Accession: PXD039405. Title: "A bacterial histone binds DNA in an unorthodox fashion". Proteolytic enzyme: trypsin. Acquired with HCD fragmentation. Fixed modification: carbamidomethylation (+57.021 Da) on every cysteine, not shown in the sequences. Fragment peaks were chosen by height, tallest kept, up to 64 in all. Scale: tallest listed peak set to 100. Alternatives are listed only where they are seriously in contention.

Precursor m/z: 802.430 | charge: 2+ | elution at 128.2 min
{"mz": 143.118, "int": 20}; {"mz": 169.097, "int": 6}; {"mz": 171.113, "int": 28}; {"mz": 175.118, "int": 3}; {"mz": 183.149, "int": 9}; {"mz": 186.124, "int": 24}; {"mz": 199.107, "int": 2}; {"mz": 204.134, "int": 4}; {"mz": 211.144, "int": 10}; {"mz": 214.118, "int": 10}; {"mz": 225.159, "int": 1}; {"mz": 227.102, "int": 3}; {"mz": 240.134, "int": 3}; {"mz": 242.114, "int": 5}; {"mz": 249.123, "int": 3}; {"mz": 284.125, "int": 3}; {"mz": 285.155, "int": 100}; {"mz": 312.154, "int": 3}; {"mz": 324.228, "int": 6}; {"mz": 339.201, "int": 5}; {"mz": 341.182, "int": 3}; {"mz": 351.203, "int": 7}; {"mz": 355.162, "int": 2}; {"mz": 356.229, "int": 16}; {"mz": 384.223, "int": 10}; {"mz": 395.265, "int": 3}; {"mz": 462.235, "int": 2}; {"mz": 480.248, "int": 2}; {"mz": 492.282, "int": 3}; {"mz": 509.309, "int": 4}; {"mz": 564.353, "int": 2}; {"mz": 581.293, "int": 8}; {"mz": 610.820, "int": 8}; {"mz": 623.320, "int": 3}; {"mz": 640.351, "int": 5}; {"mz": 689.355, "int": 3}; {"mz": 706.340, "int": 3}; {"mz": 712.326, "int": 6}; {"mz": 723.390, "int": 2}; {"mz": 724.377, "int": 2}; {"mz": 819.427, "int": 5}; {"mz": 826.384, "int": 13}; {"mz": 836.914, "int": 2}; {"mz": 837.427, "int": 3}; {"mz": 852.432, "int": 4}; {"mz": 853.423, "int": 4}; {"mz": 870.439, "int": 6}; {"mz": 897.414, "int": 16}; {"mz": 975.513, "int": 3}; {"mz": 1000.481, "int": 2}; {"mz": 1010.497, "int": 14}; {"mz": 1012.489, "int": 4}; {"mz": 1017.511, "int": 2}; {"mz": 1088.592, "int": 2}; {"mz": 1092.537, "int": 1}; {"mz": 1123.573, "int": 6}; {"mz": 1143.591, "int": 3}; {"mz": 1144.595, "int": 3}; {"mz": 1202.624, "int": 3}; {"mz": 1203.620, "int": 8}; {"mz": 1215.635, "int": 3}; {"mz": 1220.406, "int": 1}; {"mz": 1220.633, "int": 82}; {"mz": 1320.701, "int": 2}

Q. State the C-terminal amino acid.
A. K, that is, lysine.

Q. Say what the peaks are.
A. 204.134 [y2 +GK]; 351.203 [y3 +F]; 480.248 [y4 +E]; 581.293 [y5 +T]; 712.326 [y6 +M]; 826.384 [y7 +N]; 897.414 [y8 +A]; 1010.497 [y9 +L]; 1123.573 [y10 +L]; 1220.633 [y11 +P]; 610.820 [y11++]; 171.113 [b2 +AV]; 285.155 [b3 +N]; 384.223 [b4 +V]; 186.124 [y2-H2O]; 462.235 [y4-H2O]; 1202.624 [y11-H2O]; 143.118 [a2]; 356.229 [a4]; 183.149 [int(PL-CO)]; 211.144 [int(PL)]; 214.118 [int(VN)]; 324.228 [int(PLL)]; 395.265 [int(PLLA)]; 509.309 [int(PLLAN)]; 640.351 [int(PLLANM)]

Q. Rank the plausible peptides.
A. AVNVPLLANMTEFGK
Confidence: very strong, 99%

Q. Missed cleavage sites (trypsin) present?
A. The peptide contains none.